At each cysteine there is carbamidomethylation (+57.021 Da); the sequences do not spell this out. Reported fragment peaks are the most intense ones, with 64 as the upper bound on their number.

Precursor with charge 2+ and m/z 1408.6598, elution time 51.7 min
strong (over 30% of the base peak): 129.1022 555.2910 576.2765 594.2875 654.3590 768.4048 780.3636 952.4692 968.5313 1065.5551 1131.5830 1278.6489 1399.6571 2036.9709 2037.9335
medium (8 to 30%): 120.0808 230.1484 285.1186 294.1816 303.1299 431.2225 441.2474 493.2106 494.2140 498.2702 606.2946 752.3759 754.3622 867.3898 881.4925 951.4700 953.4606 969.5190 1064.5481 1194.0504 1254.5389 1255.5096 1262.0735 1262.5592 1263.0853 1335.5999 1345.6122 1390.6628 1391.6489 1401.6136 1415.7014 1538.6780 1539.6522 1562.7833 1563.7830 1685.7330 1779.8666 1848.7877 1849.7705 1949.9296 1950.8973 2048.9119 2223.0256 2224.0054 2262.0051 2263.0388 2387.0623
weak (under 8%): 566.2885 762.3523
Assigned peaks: 120.0808 imm F; 129.1022 y1-H2O; 230.1484 int TK; 285.1186 b4-H2O; 294.1816 y2; 303.1299 b4; 431.2225 b5; 441.2474 y3; 498.2702 y4; 555.2910 y5; 566.2885 a6; 576.2765 b6-H2O; 594.2875 b6; 654.3590 y6; 752.3759 a7; 762.3523 b7-H2O; 768.4048 y7; 780.3636 b7; 867.3898 b8; 881.4925 y8; 968.5313 y9; 1131.5830 y10; 1254.5389 b12; 1262.0735 b23 2+; 1278.6489 y11; 1335.5999 b24 2+; 1399.6571 precursor-H2O 2+; 1401.6136 b13; 1415.7014 y12; 1538.6780 b14; 1562.7833 y13; 1563.7830 y13 isotope; 1685.7330 b15; 1848.7877 b16; 1949.9296 y17; 2036.9709 y18; 2048.9119 b18; 2223.0256 y19; 2262.0051 b20
Potential peptides:
  GGSTKYWSGNSEFHFYSINVGGFFK (almost certain)
PTMs: none
Chemical formula: C133H178N32O37
Calculated monoisotopic mass: 2815.3031 Da
Intensity explained: 69%
Source protein: Tumor necrosis factor ligand superfamily member 11 (TNFSF11, O14788)
Residues: 258-282
Species: Homo sapiens

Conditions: Species sampled: Homo sapiens. Protease used: trypsin. Fragmented by HCD.